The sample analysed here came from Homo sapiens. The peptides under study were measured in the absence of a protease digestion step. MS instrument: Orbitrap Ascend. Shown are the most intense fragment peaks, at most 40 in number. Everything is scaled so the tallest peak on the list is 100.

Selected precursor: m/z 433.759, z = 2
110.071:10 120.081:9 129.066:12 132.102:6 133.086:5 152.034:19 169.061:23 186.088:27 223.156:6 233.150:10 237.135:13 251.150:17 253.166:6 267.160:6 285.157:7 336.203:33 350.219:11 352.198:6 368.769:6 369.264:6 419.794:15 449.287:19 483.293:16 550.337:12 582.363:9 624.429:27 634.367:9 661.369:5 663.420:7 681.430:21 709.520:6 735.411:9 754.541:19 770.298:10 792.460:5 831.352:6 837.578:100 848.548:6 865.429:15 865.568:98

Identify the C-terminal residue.
L/I, leucine or isoleucine.

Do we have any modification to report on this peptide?
No.

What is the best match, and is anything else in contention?
GQVVHLTL
How sure: 99%

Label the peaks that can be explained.
y1 = 132.102, y2 = 233.150, y4 = 483.293, y5 = 582.363, y6 = 681.430, b2 = 186.088, b3 = 285.157, b6 = 634.367, b7 = 735.411, y6-H2O = 663.420, y7-NH3 = 792.460, b2-NH3 = 169.061, internal VVH = 336.203, internal VHL = 350.219, internal HLT = 352.198, internal VVHL = 449.287, imm H = 110.071

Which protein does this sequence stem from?
InaD-like protein (PATJ, Q8NI35), residues 442 to 449.

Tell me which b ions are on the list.
b2, b3, b6 and b7.

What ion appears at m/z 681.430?
m/z 681.430 is labelled y6, which refers to the last 6 residues (VVHLTL), charge 1+.

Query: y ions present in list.
y1, y2, y4, y5 and y6.